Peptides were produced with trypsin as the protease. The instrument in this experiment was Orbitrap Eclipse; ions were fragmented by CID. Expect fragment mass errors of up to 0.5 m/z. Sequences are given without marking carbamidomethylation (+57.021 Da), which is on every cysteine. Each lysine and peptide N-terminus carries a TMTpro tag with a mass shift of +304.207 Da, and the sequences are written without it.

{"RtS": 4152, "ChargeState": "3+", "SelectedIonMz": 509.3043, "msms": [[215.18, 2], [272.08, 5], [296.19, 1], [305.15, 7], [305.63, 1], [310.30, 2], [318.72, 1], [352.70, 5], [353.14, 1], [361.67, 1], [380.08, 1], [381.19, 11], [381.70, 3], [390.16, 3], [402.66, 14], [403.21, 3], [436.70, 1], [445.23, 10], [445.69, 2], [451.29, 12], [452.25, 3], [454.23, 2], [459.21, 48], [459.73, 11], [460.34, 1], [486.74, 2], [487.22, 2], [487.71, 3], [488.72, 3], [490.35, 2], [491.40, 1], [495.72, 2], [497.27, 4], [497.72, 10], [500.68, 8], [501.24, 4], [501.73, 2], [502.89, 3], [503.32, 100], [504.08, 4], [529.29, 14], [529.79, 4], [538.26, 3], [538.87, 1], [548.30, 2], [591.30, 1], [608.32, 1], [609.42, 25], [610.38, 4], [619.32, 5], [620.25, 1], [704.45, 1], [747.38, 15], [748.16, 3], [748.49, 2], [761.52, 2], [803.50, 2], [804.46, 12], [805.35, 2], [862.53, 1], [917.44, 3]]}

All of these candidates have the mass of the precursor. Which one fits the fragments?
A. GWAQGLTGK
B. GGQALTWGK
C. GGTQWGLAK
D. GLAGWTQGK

Option A: GWAQGLTGK. In terms of matched b and y ions, the counts are 11 for A, 2 for B, 3 for C and 3 for D.

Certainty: 99%
Annotated peaks: 305.15 -> y3^2; 352.70 -> y4-18^2; 381.19 -> y5-18^2; 390.16 -> y5^2; 402.66 -> b5^2; 445.23 -> y6-18^2; 451.29 -> y1; 452.25 -> y1 M+1; 459.21 -> b6^2; 503.32 -> parent-18^3; 529.29 -> b8-18^2; 538.26 -> b8^2; 548.30 -> b2; 609.42 -> y3; 610.38 -> y3 M+1; 619.32 -> b3; 620.25 -> b3 M+1; 747.38 -> b4; 804.46 -> b5; 805.35 -> b5 M+1; 917.44 -> b6